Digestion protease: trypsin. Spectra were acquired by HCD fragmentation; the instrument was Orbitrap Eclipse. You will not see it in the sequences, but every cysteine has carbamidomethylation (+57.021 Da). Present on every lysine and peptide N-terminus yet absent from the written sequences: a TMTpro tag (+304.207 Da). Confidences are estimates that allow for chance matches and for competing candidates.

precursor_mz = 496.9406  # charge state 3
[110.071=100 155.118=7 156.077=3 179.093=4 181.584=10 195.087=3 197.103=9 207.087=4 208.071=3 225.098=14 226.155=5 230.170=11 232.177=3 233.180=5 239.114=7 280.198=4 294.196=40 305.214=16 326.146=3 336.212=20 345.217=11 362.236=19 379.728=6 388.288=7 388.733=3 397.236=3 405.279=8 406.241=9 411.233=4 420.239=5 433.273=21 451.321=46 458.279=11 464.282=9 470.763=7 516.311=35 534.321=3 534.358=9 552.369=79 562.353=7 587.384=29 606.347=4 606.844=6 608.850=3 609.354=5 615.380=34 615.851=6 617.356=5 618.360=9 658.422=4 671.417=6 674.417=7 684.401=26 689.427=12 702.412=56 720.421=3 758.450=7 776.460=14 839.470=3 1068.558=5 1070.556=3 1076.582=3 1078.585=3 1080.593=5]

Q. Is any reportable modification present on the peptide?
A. Yes. What should be reported: phosphorylation on T3.

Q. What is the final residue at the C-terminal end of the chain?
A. The residue is lysine (K).

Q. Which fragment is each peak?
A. 110.07 -> imm. H, 197.10 -> int. SH-CO, 207.09 -> int. SH-H2O, 225.10 -> int. SH, 239.11 -> int. HT, 305.21 -> tag ion, 326.15 -> int. SHT, 336.21 -> y(3)-H2O^2+, 345.22 -> y(3)^2+, 362.24 -> b(1), 379.73 -> y(4)-H2O^2+, 388.73 -> y(4)^2+, 405.28 -> a(2), 420.24 -> b(6)-H3PO4^2+, 433.27 -> b(2), 451.32 -> y(1), 464.28 -> precursor-H3PO4^3+, 470.76 -> b(7)-H3PO4^2+, 516.31 -> b(3)-H3PO4, 534.36 -> y(2)-H2O, 552.37 -> y(2), 615.38 -> b(4)-H3PO4, 671.42 -> y(3)-H2O, 689.43 -> y(3), 702.41 -> b(5)-H3PO4, 758.45 -> y(4)-H2O, 776.46 -> y(4), 839.47 -> b(6)-H3PO4

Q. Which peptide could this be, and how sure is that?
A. GAT[+79.9663]VSHTK
Probability: 0.90
Alternative assignments: GATVS[+79.9663]HTK (prob. 0.10)
The peaks do not settle the modification site.

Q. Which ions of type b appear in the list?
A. b1 and b2.

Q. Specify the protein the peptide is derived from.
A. Serine-repeat antigen protein 6 (SERA6, Q9TY96), residues 101 to 108.

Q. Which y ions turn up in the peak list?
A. y1, y2, y3 and y4.

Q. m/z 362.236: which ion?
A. mz=362.236; ion=b(1); description=the first residue (G), charge 1+